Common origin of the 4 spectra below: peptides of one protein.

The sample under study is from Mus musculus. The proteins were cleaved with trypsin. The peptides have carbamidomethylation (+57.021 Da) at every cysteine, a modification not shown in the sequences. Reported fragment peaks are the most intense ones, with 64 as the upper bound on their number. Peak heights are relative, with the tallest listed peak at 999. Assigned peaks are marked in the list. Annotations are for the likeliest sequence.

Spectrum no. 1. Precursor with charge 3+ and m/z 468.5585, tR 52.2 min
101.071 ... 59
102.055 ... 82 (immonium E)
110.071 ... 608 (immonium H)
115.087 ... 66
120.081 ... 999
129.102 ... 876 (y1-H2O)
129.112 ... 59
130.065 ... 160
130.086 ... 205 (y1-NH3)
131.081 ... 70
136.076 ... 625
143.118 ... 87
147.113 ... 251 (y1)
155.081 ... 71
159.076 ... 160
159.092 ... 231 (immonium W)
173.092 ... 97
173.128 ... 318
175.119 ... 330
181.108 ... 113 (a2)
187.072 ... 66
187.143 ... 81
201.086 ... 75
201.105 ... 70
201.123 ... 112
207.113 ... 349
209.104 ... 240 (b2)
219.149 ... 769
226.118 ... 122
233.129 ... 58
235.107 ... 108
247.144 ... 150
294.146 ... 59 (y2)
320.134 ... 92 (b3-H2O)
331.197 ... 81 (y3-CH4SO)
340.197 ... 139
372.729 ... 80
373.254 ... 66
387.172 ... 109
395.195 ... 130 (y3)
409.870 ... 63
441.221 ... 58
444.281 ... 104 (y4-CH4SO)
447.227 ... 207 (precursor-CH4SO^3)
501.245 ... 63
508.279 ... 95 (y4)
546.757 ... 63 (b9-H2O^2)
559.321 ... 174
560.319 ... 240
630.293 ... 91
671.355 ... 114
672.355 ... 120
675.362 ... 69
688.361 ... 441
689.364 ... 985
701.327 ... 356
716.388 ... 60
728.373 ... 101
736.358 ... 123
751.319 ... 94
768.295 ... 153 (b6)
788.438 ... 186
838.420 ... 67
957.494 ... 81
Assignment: HAEEWDKITM[Oxidation]K, probability 99%

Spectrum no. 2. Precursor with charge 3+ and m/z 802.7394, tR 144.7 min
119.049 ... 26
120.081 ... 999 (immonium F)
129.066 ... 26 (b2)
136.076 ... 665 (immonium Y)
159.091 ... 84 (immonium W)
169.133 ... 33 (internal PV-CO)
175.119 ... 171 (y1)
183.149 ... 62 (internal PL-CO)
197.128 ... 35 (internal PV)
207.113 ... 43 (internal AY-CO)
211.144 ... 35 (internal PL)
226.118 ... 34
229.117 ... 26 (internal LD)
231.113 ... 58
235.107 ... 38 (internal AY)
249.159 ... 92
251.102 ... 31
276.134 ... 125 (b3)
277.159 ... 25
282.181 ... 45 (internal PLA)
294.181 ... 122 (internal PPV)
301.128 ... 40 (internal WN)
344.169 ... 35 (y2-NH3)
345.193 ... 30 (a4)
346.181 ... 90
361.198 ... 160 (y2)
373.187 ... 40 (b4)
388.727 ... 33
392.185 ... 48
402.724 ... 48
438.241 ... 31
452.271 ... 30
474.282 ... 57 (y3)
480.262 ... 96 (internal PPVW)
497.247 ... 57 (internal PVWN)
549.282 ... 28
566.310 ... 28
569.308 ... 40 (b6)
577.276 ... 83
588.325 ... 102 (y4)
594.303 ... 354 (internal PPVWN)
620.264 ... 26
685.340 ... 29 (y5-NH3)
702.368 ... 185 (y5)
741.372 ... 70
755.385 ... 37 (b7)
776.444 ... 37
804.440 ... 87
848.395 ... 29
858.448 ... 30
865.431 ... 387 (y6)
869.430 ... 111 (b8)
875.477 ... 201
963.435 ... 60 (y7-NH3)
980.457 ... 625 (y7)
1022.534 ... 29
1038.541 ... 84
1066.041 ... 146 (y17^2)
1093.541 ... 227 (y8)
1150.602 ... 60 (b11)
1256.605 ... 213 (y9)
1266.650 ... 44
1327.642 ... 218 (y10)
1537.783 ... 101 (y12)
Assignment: GAFPPVWNPLAYLDYNNLWR, probability 99%

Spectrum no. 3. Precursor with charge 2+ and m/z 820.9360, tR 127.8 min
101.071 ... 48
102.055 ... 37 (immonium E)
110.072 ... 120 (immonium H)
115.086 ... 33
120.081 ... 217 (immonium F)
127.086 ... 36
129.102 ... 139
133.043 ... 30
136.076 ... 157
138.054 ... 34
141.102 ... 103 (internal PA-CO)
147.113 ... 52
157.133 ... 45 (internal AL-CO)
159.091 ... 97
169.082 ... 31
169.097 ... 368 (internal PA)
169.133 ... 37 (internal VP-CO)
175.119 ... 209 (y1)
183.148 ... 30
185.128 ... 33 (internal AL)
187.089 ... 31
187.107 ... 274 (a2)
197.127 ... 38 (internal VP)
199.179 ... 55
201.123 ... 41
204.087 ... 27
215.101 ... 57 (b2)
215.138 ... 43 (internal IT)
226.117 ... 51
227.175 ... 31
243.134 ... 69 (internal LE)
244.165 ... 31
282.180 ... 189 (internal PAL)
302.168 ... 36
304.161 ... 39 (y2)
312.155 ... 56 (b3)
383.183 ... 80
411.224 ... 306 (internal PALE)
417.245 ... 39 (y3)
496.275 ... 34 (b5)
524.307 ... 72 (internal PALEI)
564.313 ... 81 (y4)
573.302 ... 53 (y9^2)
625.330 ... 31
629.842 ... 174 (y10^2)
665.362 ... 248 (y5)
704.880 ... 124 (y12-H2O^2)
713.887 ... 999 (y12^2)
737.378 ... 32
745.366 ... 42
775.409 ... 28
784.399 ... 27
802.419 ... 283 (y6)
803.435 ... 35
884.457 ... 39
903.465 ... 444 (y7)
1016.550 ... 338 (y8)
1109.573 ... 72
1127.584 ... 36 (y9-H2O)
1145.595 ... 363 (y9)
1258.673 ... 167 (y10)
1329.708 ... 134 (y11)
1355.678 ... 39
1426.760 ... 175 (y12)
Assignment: DVPALEITHTFLER, probability 99%

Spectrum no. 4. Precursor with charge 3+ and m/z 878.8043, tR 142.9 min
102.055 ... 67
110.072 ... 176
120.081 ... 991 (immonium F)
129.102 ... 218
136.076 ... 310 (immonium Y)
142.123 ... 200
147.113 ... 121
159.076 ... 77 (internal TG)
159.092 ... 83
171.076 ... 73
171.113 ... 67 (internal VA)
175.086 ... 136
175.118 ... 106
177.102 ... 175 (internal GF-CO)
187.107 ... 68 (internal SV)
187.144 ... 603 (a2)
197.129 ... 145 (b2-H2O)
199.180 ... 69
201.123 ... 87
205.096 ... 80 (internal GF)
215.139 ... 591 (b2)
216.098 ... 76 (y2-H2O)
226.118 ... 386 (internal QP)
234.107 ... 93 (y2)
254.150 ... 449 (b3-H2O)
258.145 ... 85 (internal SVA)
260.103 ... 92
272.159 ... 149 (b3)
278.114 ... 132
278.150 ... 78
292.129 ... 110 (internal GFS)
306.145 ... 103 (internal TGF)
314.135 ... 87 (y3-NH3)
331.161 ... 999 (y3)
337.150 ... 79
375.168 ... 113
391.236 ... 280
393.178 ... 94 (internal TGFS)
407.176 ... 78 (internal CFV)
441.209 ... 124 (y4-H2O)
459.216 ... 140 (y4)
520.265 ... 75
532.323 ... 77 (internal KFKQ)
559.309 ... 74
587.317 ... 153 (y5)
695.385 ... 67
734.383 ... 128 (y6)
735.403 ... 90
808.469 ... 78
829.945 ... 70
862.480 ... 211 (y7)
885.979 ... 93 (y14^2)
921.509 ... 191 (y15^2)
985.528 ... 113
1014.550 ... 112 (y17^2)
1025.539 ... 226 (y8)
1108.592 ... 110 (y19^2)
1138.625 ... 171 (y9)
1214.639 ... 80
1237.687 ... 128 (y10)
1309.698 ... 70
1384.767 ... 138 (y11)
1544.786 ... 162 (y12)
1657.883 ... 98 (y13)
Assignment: ITGFSTSVALLCFVLYKFKQPQS, probability 99%

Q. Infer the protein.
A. Amine oxidase [flavin-containing] A (Maoa, Q64133).

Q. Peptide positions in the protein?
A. GAFPPVWNPLAYLDYNNLWR (110-129), HAEEWDKITMK (148-158), DVPALEITHTFLER (480-493), ITGFSTSVALLCFVLYKFKQPQS (504-526).

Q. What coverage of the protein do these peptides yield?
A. Sequence coverage: 68/526 residues, 13%.